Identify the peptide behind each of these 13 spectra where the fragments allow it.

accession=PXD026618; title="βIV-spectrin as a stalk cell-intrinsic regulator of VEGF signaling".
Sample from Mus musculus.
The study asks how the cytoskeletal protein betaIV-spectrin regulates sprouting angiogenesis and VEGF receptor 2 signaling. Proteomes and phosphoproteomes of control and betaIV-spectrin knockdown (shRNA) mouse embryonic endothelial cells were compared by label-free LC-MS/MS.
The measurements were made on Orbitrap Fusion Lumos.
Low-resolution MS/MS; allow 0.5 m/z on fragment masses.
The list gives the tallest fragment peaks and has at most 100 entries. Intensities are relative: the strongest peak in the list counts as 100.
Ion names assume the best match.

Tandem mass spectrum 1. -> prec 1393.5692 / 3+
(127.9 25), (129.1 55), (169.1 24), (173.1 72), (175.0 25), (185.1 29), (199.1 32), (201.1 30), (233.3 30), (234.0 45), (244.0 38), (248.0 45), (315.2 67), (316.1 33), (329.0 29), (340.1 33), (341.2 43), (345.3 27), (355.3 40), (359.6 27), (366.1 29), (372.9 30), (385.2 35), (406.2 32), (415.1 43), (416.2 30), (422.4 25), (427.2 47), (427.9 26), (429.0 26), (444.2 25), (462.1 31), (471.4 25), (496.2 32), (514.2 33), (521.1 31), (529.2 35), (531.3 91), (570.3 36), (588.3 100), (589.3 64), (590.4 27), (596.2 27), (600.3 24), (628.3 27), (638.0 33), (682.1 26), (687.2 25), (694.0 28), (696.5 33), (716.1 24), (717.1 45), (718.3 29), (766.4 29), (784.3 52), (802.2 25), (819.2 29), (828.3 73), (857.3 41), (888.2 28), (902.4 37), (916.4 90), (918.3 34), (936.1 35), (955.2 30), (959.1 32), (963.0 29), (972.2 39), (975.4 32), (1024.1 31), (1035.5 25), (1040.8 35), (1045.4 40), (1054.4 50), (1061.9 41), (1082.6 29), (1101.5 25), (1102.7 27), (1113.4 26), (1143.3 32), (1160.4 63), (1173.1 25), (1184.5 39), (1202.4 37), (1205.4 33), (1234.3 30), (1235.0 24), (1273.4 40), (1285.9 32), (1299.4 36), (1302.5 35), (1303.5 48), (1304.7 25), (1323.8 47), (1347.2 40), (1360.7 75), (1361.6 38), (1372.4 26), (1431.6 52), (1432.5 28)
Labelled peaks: no assignments
Possible peptides: none found

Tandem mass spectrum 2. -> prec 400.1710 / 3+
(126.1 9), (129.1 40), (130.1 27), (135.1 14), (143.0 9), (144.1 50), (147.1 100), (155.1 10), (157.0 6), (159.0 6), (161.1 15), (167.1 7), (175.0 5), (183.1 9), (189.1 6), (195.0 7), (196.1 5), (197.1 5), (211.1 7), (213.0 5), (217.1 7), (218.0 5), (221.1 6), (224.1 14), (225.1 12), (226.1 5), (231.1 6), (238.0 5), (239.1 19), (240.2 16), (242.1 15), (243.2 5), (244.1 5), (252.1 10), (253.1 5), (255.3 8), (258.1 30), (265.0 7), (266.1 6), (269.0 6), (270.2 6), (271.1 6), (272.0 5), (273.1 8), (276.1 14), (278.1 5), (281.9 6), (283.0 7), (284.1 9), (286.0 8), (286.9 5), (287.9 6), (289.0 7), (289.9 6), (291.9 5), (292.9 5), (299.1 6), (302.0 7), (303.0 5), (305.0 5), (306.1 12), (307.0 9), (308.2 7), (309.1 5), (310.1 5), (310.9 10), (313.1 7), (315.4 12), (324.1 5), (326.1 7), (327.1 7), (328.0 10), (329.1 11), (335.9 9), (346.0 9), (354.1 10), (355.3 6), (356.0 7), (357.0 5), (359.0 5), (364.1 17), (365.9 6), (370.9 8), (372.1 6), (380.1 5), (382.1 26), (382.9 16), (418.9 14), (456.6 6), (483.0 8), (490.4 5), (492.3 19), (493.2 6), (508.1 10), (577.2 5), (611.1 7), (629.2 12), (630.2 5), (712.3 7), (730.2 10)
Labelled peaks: {"y_1": 147.1, "y_2": 276.1, "y_4": 492.3, "y_5": 629.2, "y_5++": 315.4, "y_6": 730.2, "b_2": 189.1, "b_3": 356.0, "b_6++": 354.1, "y_1-H2O": 129.1, "a_2": 161.1, "a_3": 328.0, "b_3-H3PO4 or y_2-H2O": 258.1, "y_4 iso1": 493.2, "y_5 iso1": 630.2}
Possible peptides: {"TSS[Phospho]LTHSEEK": "about even", "TSSLT[Phospho]HSEEK": "less likely", "TS[Phospho]SLTHSEEK": "less likely", "T[Phospho]SSLTHSEEK": "less likely"}
Localization is not certain.

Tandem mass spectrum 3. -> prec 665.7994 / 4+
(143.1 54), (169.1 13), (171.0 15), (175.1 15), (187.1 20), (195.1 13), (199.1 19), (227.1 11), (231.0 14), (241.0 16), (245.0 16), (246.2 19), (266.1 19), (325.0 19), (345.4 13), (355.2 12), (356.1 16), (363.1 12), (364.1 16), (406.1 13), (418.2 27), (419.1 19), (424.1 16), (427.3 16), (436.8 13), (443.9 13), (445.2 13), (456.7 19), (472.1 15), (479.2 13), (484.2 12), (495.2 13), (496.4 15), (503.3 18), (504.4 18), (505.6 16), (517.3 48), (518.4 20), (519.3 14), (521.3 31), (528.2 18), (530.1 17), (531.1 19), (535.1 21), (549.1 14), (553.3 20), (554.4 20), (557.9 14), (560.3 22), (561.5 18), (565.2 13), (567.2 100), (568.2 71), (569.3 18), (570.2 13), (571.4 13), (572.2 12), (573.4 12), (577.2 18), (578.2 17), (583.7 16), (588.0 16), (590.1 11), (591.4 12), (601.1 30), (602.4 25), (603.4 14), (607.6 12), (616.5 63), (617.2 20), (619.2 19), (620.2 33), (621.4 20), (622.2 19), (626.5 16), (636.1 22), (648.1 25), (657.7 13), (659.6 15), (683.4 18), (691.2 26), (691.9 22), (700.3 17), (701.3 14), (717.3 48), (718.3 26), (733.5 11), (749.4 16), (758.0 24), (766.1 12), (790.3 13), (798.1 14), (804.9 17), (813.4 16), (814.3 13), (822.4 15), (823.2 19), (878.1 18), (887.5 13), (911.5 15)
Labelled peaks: {"y_1": 175.1, "y_2": 246.2, "y_4": 418.2, "y_5": 517.3, "y_6": 616.5, "y_7": 717.3, "y_9": 911.5, "y_14++": 758.0, "y_15++": 822.4, "b_2": 171.0, "b_7-H3PO4": 620.2, "a_2": 143.1, "y_5 iso1": 518.4}
Possible peptides: {"AVPVS[Phospho]PSAVEEDEDEDGHTVVATAR": "more likely than not", "AVPVSPS[Phospho]AVEEDEDEDGHTVVATAR": "less likely"}
Localization is not certain.

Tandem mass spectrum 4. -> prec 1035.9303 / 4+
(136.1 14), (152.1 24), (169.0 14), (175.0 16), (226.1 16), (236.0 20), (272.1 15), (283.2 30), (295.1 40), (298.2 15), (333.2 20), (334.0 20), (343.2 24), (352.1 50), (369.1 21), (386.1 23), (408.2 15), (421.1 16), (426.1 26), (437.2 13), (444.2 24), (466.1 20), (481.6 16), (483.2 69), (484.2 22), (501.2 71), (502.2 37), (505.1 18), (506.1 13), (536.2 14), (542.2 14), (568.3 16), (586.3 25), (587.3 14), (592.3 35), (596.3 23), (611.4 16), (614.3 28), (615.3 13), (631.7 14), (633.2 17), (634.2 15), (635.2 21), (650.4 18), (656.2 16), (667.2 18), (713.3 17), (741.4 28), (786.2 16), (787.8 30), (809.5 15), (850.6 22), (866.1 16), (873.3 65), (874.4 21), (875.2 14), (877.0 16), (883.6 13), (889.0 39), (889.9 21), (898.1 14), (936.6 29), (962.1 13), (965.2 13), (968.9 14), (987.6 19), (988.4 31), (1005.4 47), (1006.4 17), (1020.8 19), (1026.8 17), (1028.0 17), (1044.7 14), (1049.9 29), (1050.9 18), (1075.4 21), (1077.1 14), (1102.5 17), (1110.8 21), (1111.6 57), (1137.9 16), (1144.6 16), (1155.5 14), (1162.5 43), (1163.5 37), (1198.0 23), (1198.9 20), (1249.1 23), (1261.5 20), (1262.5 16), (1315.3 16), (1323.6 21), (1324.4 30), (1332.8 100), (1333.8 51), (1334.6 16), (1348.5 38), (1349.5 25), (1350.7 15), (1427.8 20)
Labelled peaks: no assignments
Possible peptides: unknown

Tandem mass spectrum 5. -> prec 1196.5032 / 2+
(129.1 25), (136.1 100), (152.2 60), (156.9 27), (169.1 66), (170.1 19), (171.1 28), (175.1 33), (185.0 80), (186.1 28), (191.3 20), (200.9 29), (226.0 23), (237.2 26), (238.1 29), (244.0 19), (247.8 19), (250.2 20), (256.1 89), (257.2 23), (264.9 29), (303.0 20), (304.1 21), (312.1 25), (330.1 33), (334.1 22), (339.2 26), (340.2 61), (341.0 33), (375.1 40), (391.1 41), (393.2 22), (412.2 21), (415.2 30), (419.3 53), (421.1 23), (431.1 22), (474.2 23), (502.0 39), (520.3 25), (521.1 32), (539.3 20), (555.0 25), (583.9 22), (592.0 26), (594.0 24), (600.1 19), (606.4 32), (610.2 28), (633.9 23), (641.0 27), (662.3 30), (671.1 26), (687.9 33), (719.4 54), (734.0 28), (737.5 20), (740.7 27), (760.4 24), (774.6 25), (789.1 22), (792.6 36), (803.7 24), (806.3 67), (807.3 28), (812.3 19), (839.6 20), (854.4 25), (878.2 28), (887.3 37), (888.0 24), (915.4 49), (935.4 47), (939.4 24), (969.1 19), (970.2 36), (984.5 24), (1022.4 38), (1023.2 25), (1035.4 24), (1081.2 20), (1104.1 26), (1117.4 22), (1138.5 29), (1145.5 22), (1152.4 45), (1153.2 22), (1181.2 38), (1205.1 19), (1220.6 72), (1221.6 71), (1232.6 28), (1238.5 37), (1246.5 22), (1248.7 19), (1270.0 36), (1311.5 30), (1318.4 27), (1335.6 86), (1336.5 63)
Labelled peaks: no assignments
Possible peptides: no reliable match

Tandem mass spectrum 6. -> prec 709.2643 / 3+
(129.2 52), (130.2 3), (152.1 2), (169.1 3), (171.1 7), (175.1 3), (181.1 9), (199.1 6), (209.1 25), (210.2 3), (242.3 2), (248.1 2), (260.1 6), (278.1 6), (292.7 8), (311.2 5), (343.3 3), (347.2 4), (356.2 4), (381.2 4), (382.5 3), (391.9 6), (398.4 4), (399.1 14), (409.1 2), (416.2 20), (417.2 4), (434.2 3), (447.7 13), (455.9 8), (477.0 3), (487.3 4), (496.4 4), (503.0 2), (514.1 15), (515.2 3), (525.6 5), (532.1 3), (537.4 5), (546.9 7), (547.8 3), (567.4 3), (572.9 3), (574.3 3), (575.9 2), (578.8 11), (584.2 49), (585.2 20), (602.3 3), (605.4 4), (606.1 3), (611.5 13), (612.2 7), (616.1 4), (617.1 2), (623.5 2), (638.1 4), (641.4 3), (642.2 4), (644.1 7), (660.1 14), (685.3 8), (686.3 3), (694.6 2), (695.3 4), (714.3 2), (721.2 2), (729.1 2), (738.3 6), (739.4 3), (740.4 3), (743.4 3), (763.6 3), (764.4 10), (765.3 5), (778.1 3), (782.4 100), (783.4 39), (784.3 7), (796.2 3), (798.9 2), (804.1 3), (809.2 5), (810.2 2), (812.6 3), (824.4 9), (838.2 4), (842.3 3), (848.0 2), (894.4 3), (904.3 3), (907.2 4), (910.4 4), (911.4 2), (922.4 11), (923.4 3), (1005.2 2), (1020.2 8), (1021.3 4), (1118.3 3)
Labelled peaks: {"y_1": 175.1, "y_4": 416.2, "y_5": 487.3, "y_6": 584.2, "y_6++": 292.7, "y_7": 685.3, "y_8": 782.4, "y_9++": 455.9, "b_2": 209.1, "b_15++": 904.3, "y_4-NH3": 399.1, "y_8-H2O": 764.4, "y_12-H3PO4++": 611.5, "y_14-H3PO4++": 743.4, "b_3-H3PO4": 278.1, "b_5-H3PO4": 612.2, "b_7-H3PO4": 838.2, "b_8-H3PO4": 1005.2, "b_9-H3PO4": 1118.3, "a_2": 181.1, "y_13-H3PO4++ or y_12++": 660.1, "y_4 iso1": 417.2, "y_6 iso1": 585.2, "y_7 iso1": 686.3, "y_8-H2O iso1": 765.3, "y_8 iso1": 783.4}
Possible peptides: {"HAS[Phospho]S[Phospho]S[Phospho]PES[Phospho]LKPTPAPGSR": "almost certain"}
Modified residues: phosphorylation on S3, phosphorylation on S4, phosphorylation on S5 and phosphorylation on S8
Order not shown by the fragments: H1-A2, S3-L9, G16-S17

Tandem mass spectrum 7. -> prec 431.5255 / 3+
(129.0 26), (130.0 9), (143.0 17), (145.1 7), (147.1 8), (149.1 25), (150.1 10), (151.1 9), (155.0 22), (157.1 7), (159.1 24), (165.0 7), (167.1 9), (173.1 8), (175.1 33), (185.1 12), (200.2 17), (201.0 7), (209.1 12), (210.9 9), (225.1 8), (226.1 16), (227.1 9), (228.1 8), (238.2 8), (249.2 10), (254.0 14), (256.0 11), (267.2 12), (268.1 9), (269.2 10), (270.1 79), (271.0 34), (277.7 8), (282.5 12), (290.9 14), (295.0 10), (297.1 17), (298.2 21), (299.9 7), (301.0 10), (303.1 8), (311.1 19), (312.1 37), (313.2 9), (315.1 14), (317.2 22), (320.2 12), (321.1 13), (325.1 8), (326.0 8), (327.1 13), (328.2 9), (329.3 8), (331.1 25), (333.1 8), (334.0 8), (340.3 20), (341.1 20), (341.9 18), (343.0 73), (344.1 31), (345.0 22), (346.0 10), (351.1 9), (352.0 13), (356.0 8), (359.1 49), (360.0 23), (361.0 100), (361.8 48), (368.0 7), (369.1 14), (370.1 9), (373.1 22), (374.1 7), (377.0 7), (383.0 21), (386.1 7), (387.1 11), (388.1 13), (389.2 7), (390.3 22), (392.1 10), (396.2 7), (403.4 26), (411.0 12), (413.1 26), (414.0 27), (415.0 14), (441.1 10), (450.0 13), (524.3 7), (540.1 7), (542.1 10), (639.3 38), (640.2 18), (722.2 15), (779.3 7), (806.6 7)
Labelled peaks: no assignments
Possible peptides: unassigned

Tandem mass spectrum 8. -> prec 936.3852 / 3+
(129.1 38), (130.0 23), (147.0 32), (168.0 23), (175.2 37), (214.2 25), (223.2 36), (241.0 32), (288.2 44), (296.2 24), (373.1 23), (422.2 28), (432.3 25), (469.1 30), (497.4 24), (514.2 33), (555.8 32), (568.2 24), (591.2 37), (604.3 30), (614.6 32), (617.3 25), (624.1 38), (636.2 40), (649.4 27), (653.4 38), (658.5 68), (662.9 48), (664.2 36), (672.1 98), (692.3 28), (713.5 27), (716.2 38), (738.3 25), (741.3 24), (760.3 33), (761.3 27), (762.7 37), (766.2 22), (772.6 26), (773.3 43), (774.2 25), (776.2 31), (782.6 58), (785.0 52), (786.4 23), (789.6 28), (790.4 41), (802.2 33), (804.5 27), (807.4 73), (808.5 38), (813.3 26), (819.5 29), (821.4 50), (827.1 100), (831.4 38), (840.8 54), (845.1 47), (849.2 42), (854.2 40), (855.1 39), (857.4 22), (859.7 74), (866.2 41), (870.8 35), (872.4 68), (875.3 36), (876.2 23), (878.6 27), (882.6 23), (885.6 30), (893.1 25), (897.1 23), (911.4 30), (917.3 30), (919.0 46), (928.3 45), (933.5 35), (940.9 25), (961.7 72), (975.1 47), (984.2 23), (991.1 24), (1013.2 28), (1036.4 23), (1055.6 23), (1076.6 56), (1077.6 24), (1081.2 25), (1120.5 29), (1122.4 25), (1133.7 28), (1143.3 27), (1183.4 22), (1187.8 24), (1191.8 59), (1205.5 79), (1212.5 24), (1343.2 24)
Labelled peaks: no assignments
Possible peptides: no peptide assigned

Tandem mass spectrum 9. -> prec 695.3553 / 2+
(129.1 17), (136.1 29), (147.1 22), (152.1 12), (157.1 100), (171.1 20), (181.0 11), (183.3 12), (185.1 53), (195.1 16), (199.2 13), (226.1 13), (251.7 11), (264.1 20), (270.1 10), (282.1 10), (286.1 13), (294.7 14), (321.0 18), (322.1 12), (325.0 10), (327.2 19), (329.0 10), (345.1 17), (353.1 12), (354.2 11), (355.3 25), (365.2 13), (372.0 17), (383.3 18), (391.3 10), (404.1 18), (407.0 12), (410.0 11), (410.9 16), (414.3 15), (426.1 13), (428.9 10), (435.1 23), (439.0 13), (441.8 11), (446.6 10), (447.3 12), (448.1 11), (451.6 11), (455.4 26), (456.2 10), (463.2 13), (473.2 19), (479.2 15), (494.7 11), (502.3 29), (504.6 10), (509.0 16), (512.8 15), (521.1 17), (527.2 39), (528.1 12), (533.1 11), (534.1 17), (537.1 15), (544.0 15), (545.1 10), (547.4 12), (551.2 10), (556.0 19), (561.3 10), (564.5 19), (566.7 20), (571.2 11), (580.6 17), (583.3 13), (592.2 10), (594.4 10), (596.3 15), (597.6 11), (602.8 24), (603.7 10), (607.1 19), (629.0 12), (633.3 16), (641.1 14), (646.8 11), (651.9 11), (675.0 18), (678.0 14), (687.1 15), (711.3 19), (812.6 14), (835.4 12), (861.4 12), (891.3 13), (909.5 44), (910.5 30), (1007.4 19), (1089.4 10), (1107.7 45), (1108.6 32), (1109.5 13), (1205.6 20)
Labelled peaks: {"y_1": 147.1, "y_3": 345.1, "y_9": 1007.4, "y_10": 1108.6, "y_11": 1205.6, "y_12++": 651.9, "b_2": 185.1, "b_3": 282.1, "y_1-H2O": 129.1, "y_3-H2O": 327.2, "y_4-H3PO4": 414.3, "y_5-H3PO4": 527.2, "y_7-H3PO4": 711.3, "y_8-H3PO4": 812.6, "y_9-H3PO4": 909.5, "y_11-H3PO4": 1107.7, "b_3-H2O": 264.1, "b_4-H2O": 365.2, "a_2": 157.1, "y_5-H3PO4 iso1": 528.1, "y_10 iso1": 1109.5}
Possible peptides: {"SPPTPTALLS[Phospho]PTK": "highly likely"}
Modified residues: phosphorylation on S10
Order not shown by the fragments: P5-S10, P11-T12

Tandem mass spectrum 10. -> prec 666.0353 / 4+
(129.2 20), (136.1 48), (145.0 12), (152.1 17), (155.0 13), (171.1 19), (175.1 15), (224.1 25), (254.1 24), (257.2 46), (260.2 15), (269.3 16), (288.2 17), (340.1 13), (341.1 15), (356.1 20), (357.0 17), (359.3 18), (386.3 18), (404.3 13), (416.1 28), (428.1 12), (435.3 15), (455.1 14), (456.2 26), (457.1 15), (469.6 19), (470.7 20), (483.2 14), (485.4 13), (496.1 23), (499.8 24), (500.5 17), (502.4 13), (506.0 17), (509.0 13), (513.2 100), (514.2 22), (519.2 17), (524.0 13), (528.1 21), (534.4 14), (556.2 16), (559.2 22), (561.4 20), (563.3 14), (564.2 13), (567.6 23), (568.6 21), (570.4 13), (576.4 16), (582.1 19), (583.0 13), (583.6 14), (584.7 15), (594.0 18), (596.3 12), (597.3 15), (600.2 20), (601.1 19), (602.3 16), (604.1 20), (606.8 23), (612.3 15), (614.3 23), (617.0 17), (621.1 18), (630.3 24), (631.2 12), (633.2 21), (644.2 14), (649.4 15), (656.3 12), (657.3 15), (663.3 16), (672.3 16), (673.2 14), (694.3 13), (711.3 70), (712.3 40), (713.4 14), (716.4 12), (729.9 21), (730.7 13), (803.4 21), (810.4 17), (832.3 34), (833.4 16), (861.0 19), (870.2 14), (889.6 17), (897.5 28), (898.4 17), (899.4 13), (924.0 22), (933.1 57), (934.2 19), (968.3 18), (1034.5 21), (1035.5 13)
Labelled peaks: {"y_1": 175.1, "y_4": 416.1, "y_5": 513.2, "y_5++": 257.2, "y_6": 614.3, "y_7": 711.3, "y_8": 810.4, "y_9": 897.5, "y_10": 1034.5, "y_13++": 672.3, "y_14++": 729.9, "y_15++": 803.4, "y_16++": 861.0, "y_17++": 889.6, "y_18++": 933.1, "b_3": 340.1, "y_3-H2O": 341.1, "y_6-NH3": 597.3, "y_7-NH3": 694.3, "b_2-H2O": 155.0, "b_7-H3PO4": 600.2, "a_2": 145.0, "y_5 iso1": 514.2, "y_7 iso1": 712.3, "y_9 iso1": 898.4, "y_10 iso1": 1035.5}
Possible peptides: {"ATS[Phospho]PSSSVSGDFDDGHHSVPTPGPSR": "less likely", "ATSPSS[Phospho]SVSGDFDDGHHSVPTPGPSR": "less likely", "ATSPS[Phospho]SSVSGDFDDGHHSVPTPGPSR": "less likely", "ATSPSSS[Phospho]VSGDFDDGHHSVPTPGPSR": "less likely"}
Localization is not certain.

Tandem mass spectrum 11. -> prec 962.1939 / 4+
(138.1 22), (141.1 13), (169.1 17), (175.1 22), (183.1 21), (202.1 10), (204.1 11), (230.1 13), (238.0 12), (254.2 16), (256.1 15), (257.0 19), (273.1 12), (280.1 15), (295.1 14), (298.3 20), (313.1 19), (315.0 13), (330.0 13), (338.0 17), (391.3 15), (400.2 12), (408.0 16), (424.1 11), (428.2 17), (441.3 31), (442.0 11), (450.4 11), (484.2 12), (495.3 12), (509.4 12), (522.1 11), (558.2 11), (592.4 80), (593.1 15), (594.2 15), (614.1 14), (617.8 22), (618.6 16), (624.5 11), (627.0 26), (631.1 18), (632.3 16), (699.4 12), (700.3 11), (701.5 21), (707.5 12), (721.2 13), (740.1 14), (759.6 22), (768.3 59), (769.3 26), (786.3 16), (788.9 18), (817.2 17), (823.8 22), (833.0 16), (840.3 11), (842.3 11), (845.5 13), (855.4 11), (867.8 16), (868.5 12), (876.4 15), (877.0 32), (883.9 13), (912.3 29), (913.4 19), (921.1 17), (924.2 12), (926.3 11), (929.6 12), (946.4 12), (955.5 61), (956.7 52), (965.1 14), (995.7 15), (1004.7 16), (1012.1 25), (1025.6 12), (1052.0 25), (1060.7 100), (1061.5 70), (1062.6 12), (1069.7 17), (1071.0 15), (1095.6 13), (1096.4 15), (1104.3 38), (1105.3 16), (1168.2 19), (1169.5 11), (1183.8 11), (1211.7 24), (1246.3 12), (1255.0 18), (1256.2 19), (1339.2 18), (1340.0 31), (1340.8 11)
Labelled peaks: {"y_1": 175.1, "y_7": 699.4, "y_8": 855.4, "y_12++": 592.4, "y_20++": 1004.7, "y_21++": 1061.5, "y_28++": 1340.0, "b_3": 273.1, "y_16-H3PO4++": 768.3, "y_20-H3PO4++": 955.5, "y_23-H3PO4++": 1104.3, "b_3-NH3": 256.1, "b_5-H2O": 484.2, "y_12 or b_25++": 1183.8}
Possible peptides: {"ANSTQEPSQQPASSGASPLSASEGPES[Phospho]PGSSRPSVAGLR": "highly likely"}
Modified residues: phosphorylation on S27
Order not shown by the fragments: A1-S3, T4-P11, A12-P18, S20-S27, P28-S31, P33-L38

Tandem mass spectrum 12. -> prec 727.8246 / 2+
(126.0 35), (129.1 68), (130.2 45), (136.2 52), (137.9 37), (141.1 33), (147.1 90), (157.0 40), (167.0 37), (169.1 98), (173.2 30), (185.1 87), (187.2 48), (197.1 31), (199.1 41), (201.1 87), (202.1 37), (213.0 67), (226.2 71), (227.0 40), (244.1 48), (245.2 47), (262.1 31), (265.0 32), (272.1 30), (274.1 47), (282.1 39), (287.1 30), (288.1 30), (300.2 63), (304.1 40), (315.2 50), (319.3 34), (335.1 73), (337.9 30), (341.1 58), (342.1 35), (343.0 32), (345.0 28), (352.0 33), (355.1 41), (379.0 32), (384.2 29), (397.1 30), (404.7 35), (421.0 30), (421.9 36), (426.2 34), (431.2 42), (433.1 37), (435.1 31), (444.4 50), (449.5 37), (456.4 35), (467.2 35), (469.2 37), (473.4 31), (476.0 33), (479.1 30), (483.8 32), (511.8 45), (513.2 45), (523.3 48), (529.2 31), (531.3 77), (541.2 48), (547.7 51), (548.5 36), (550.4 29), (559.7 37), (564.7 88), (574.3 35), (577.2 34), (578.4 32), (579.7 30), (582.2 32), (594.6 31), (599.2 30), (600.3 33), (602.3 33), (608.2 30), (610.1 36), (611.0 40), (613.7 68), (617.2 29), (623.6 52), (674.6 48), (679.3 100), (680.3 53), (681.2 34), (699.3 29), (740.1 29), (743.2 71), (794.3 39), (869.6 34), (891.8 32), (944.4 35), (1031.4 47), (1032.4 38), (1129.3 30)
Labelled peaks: {"y_1": 147.1, "y_3": 335.1, "y_5": 531.3, "y_10": 1129.3, "y_6-H3PO4": 600.3, "y_9-H3PO4": 944.4, "y_10-H3PO4": 1031.4, "a_2": 201.1, "prec-H3PO4++": 679.3, "y_10-H3PO4 iso1": 1032.4}
Possible peptides: {"DIPSDTQS[Phospho]PVSTK": "highly likely", "DIPSDTQSPVS[Phospho]TK": "less likely"}
Localization is not certain.
Modified residues: phosphorylation on S8
Order not shown by the fragments: D1-P3, S4-S8, P9-V10, S11-T12

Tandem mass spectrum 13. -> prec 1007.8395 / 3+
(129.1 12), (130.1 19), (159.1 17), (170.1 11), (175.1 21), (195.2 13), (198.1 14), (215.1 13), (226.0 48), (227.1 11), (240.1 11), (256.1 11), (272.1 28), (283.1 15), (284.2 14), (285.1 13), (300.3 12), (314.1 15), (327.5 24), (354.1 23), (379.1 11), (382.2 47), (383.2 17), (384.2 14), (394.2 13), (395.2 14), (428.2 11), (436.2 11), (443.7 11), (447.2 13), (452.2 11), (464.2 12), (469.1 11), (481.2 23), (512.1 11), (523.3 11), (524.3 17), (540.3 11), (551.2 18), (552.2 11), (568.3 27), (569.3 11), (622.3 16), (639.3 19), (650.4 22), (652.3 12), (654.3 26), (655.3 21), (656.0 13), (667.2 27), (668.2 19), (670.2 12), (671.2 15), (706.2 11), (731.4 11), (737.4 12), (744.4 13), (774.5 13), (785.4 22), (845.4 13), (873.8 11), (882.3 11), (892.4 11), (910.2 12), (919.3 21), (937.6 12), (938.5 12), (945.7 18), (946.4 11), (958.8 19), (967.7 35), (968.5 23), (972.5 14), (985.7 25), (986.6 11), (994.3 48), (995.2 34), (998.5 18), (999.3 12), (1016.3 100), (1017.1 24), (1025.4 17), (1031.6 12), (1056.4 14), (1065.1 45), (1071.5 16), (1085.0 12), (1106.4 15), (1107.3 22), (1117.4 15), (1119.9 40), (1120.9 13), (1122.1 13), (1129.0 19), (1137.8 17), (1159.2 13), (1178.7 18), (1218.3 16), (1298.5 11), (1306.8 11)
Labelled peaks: no assignments
Possible peptides: unassigned